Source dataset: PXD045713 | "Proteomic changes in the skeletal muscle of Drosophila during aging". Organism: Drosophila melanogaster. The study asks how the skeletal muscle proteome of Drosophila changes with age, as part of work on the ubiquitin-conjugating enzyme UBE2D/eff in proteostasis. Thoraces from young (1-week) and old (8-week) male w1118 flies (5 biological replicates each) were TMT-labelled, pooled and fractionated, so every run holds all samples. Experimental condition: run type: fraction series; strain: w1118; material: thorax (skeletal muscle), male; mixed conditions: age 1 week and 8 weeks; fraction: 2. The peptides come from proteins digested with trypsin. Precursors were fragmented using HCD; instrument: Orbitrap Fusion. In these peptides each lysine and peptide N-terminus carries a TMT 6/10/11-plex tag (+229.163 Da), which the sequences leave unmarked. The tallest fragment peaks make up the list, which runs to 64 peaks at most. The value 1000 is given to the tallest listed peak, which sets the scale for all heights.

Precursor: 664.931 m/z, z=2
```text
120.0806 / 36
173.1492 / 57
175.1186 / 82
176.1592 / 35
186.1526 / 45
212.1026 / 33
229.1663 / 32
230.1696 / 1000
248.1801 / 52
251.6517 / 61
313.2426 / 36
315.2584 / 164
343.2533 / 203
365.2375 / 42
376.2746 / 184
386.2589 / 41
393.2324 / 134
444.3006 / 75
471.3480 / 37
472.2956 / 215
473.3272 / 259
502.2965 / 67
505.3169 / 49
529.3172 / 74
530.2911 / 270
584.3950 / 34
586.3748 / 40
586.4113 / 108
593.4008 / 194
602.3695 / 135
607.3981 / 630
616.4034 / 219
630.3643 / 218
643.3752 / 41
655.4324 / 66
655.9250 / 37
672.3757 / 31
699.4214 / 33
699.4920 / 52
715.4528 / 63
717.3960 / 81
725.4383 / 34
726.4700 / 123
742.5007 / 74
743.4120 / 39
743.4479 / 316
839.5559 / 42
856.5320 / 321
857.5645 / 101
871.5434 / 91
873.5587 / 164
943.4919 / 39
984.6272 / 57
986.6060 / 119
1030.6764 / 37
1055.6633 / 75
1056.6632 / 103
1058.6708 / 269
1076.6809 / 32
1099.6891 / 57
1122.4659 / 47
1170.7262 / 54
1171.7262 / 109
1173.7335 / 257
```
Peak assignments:
230.1696	whole tag
315.2584	a1
343.2533	b1
376.2746	y1
444.3006	a2
472.2956	b2
473.3272	y2
529.3172	b3
586.4113	y3
602.3695	a4
630.3643	b4
655.9250	precursor-H2O++
699.4920	y4
715.4528	a5
725.4383	b5-H2O
743.4479	b5
839.5559	y6-H2O
856.5320	b6
857.5645	y6
986.6060	y7
Proposed sequence: LEGTLLPK (0.50); or ELGTLLPK (0.25); or something unlisted (0.25)
Precursor neutral mass: 1327.847 Da